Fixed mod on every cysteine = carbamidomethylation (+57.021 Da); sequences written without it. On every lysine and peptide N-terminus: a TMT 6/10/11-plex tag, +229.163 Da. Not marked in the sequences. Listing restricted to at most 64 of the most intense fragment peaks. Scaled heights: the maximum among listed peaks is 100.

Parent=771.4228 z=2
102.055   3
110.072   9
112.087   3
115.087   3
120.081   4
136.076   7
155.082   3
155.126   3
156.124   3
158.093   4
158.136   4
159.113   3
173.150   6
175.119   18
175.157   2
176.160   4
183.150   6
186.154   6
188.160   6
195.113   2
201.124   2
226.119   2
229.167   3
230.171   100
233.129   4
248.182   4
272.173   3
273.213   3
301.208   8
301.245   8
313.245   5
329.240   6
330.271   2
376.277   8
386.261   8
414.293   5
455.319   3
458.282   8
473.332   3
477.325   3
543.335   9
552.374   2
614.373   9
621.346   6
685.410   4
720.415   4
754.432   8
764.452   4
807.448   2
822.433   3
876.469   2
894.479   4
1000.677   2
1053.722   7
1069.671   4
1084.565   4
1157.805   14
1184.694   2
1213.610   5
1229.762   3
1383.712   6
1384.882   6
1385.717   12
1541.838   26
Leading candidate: VEYVSSLSSSVR, 99%
PTMs: only the fixed ones; Molecular formula: C64[13C]4H113N16[15N]O23; Calculated mass: 1540.8300 Da; Matched intensity: 49%; Bond coverage: 7 of 11; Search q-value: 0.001; Source protein: Rho GTPase-activating protein 32 (ARHGAP32, A7KAX9); Protein positions: 1555-1566
Peak labels: imm(E) = 102.055; imm(R-NH3) = 112.087; imm(Y) = 136.076; y1-NH3+ = 158.093; y1+ = 175.119; intact tag = 230.171; a1+ = 301.245; b1+ = 329.240; b2+ = 458.282; b3+ = 621.346; b4+ = 720.415; b5+ = 807.448; y8+ = 822.433; b6-H2O+ = 876.469; b6+ = 894.479; y10+ = 1084.565; y11+ = 1213.610; precursor+ = 1541.838

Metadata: Organism of origin: Homo sapiens. Conditions of this sample: strain: iPSC line with NKX2-1 GFP and SFTPC tdTomato reporters; material: iPSC-derived alveolar epithelial type 2 cells; genotype: doxycycline-inducible KRAS G12D in AAVS1; extract: whole proteome; tmt mix: doxycycline vs vehicle. Protease for the digest: trypsin. The peptides were measured on Q Exactive HF-X. Processing: isotope clusters collapsed and converted to charge 1; other peaks left as measured.